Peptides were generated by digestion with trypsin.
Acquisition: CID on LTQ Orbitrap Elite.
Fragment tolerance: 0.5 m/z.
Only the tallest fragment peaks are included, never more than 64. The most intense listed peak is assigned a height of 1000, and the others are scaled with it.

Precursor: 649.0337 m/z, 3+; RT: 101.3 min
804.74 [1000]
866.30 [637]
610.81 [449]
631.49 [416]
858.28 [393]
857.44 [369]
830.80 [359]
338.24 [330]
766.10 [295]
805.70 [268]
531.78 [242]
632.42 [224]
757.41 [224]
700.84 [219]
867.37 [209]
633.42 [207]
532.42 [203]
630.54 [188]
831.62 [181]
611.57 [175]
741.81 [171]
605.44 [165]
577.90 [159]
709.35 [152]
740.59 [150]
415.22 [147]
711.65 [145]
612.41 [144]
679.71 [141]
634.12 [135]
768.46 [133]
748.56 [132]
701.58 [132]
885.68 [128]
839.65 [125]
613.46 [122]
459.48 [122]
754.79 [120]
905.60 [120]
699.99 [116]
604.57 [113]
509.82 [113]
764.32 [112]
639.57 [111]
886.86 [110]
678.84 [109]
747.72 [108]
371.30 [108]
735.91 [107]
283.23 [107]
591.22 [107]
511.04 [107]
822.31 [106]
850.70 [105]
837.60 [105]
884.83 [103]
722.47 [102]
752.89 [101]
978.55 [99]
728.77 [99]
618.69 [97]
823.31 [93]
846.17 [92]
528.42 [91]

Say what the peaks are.
338.24 y(2), 415.22 b(4), 531.78 y(8)++, 605.44 b(11)++, 610.81 y(15)+++, 709.35 y(11)++, 766.10 y(12)++, 804.74 b(14)++, 830.80 y(13)++, 866.30 y(14)++

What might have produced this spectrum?
DVAEILLEGLRRLEYR - 0.99

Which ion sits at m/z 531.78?
What appears at m/z 531.78 is y(8)++, namely the last 8 residues (GLRRLEYR), charge 2+.

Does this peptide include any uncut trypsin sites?
After R11 and R12; 2 in total.

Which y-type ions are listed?
y2, y8, y11, y12, y13, y14 and y15.

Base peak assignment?
At m/z 804.74 the ion is b(14)++, which denotes the first 14 residues (DVAEILLEGLRRLE), charge 2+.